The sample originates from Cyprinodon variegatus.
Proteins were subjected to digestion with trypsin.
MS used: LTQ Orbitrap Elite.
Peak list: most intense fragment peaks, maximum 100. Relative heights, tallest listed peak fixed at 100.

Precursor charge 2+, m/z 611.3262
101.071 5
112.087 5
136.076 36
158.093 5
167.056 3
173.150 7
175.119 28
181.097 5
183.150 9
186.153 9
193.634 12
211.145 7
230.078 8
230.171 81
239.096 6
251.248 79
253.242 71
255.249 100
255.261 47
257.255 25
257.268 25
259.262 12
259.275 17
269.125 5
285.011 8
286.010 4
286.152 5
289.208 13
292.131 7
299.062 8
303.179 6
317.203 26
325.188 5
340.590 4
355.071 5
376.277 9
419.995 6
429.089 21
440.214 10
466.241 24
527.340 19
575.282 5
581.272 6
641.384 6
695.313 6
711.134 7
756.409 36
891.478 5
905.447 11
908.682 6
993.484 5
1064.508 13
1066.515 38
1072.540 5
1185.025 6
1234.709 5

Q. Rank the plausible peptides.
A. [+229.1629]-SPLNDYQR
Estimated probability: 0.99

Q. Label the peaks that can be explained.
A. 101.071 (immonium Q) | 112.087 (immonium R-17) | 136.076 (immonium Y) | 158.093 (y1-17) | 175.119 (y1) | 230.171 (cleaved tag) | 286.152 (y2-17) | 289.208 (a1) | 303.179 (y2) | 317.203 (b1) | 325.188 (internal-PLN) | 440.214 (internal-PLND) | 466.241 (y3) | 527.340 (b3) | 581.272 (y4) | 641.384 (b4) | 695.313 (y5) | 756.409 (b5) | 905.447 (y7)

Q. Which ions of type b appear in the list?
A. b1, b3, b4 and b5.